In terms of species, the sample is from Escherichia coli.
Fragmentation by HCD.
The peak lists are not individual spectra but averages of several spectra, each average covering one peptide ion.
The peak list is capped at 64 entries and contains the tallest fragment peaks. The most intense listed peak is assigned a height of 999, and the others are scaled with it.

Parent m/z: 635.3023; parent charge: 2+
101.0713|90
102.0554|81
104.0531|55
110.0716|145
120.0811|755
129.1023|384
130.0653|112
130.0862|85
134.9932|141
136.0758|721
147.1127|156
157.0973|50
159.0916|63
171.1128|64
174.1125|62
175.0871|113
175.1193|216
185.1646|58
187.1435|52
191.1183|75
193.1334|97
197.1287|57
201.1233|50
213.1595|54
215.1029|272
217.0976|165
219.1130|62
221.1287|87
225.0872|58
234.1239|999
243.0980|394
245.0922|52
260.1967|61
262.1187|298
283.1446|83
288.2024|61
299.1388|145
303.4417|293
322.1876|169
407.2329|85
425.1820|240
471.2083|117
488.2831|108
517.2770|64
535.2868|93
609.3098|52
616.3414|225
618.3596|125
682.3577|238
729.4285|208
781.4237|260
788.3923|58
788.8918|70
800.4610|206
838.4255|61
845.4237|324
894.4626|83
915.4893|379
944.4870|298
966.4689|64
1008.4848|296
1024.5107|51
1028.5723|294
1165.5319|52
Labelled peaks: y1 +K at 147.1127 | y2 +L at 260.1967 | y3 +M[Oxidation] at 407.2329 | y4 +Q at 535.2868 | y5 +F at 682.3577 | y6 +Y at 845.4237 | y7 +Y at 1008.4848 | b2 +NF at 262.1187 | b3 +Y at 425.1820 | y1-H2O at 129.1023 | y1-NH3 at 130.0862 | y4-H2O at 517.2770 | y5-CH4SO at 618.3596 | y6-CH4SO at 781.4237 | y7-CH4SO at 944.4870 | b2-NH3 at 245.0922 | a2 at 234.1239 | imm(Q) at 101.0713 | imm(M) at 104.0531 | imm(F) at 120.0811 | imm(Y) at 136.0758
Match: NFYYFQM[Oxidation]LK
ID confidence: 99%
Modified residues: oxidation on M7
Monoisotopic mass: 1268.5900 Da
Explained intensity: 52%
Protein match: UvrABC system protein A (uvrA, P0A698)
Residues: 314-322
Species: Escherichia coli